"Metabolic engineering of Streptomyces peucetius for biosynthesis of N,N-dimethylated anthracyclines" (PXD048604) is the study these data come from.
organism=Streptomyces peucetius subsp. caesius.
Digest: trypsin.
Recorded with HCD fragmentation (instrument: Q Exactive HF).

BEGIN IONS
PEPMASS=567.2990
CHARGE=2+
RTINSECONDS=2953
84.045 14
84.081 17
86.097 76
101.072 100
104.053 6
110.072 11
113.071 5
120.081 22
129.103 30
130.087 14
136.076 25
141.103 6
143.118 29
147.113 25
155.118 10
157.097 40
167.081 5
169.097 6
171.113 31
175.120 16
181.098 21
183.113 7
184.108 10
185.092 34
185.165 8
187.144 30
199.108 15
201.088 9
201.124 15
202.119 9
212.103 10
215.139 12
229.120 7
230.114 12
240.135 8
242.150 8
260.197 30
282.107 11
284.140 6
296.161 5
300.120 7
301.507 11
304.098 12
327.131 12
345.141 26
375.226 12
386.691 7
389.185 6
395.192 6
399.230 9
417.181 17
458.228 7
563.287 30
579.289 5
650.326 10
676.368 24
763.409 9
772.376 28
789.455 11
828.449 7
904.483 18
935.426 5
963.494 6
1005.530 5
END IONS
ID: [Carbamidomethyl]-ATDILGMDIK 0.85
Modified residues: carbamidomethylation on the N-terminus
Explained intensity: 56%
Order not fixed by the main ion series: G6-M7
Identified fragments: 101.072 = a1, 86.097 = immonium L/I, 171.113 = internal LG, 260.197 = y2, 129.103 = y1-H2O, 563.287 = y5, 143.118 = internal LG-CO, 345.141 = b3, 147.113 = y1, 676.368 = y6, 904.483 = y8, 84.081 = immonium K-NH3, 417.181 = internal LGMD, 201.124 = internal DI-CO, 130.087 = y1-NH3, 230.114 = b2, 304.098 = internal GMD, 327.131 = b3-H2O, 375.226 = y3, 789.455 = y7, 212.103 = b2-H2O, 202.119 = a2, 458.228 = b4, 229.120 = internal DI, 104.053 = immonium M, 1005.530 = y9